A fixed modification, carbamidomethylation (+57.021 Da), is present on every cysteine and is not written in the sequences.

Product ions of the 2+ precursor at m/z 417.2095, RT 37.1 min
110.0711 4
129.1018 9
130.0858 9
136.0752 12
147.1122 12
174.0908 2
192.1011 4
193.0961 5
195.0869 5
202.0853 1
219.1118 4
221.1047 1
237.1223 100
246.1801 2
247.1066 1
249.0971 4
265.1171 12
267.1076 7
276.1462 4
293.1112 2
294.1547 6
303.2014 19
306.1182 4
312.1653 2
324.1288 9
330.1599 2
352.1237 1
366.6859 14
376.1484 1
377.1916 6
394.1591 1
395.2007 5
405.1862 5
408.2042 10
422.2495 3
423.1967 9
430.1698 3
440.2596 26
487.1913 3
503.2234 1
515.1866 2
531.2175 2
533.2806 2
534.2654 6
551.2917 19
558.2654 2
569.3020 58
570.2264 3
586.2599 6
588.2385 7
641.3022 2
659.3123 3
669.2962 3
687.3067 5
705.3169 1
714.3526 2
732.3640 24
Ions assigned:
ion	m/z
y1+ +K	147.1122
y2+ +V	246.1801
y3+ +G	303.2014
y4+ +H	440.2596
y5+ +E	569.3020
y6+ +Y	732.3640
y6++	366.6859
b2+ +TY	265.1171
b3+ +E	394.1591
b4+ +H	531.2175
b5+ +G	588.2385
b6+ +V	687.3067
y1-H2O+	129.1018
y1-NH3+	130.0858
y4-H2O+	422.2495
y5-H2O+	551.2917
y5-H2O++	276.1462
y6-H2O+	714.3526
b2-H2O+	247.1066
b3-H2O+	376.1484
b5-H2O+	570.2264
b6-H2O+	669.2962
a2+	237.1223
a4+	503.2234
a6+	659.3123
p-H2O++	408.2042
int(HG)	195.0869
int(EH-H2O)	249.0971
int(EH)	267.1076
int(YE)	293.1112
int(HGV)	294.1547
int(EHG-H2O)	306.1182
int(EHG)	324.1288
int(EHGV)	423.1967
int(YEH)	430.1698
int(YEHG)	487.1913
imm H	110.0711
imm Y	136.0752
Proposed peptides:
  TYEHGVK (0.99)
PTMs: none
Chemical formula: C37H56N10O12
Calculated mass: 832.4079 Da
Mass error: -4.2 ppm
Intensity explained: 88%
Cleavages seen: 6 of 6
Species: Homo sapiens

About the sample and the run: The sample analysed here came from Homo sapiens. Fragmentation method: HCD.